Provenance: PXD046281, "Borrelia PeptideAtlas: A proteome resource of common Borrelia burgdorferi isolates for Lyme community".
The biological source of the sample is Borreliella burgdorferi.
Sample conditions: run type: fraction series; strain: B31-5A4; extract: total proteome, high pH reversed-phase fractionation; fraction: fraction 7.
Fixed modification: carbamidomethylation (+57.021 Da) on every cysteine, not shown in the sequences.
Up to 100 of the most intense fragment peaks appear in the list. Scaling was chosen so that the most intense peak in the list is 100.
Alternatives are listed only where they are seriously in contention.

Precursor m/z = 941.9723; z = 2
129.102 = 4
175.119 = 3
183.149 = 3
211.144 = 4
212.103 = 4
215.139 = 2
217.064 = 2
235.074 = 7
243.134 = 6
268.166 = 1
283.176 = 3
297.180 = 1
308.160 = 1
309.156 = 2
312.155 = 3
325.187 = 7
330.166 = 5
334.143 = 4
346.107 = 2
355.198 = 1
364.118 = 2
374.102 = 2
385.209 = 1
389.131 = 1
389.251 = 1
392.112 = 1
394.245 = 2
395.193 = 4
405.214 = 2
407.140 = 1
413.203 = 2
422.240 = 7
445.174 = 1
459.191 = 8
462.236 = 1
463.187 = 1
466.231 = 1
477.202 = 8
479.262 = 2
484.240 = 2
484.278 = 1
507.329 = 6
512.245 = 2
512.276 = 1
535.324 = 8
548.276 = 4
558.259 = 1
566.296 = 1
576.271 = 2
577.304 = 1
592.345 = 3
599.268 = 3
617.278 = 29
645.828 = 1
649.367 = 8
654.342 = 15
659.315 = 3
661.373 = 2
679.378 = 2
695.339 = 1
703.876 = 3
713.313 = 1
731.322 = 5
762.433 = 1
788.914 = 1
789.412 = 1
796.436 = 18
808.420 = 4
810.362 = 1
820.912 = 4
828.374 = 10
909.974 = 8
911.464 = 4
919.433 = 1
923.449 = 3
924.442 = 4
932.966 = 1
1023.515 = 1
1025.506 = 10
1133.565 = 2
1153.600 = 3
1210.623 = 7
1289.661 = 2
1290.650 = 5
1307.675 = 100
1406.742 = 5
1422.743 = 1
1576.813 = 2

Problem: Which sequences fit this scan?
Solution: {"LESM(ox)VPGKNDFPYTIR": "99%"}

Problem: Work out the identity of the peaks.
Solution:
y1 175.12
a2 215.14
int SM(ox)-18 217.06
int SM(ox) 235.07
b2 243.13
int PGK 283.18
b3-18 312.16
b3 330.17
int SM(ox)V 334.14
int ESM(ox)-18 346.11
int ESM(ox) 364.12
y3 389.25
b4-64 413.20
b4-18 459.19
int ESM(ox)V 463.19
b4 477.20
int PGKND 512.25
b5-64 512.28
a5 548.28
b5-18 558.26
b5 576.27
y9^2 577.30
y11-17^2 645.83
y5 649.37
y11^2 654.34
int PGKNDF 659.32
y12^2 703.88
y14-64^2 788.91
y14-64^2 isotope 789.41
y6 796.44
y14^2 820.91
precursor-64^2 909.97
y7 911.46
precursor-18^2 932.97
b10-64 1023.52
y8 1025.51
y9 1153.60
y10 1210.62
y11-18 1289.66
y11-17 1290.65
y11 1307.68
y12 1406.74
y14-64 1576.81

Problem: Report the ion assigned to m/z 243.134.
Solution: m/z 243.134 corresponds to b2, i.e. the first 2 residues (LE), charge 1+.

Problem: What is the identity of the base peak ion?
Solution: The signal at m/z 1307.675 is annotated y11: the last 11 residues (PGKNDFPYTIR), charge 1+.

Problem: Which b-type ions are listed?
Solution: b2, b3, b4 and b5.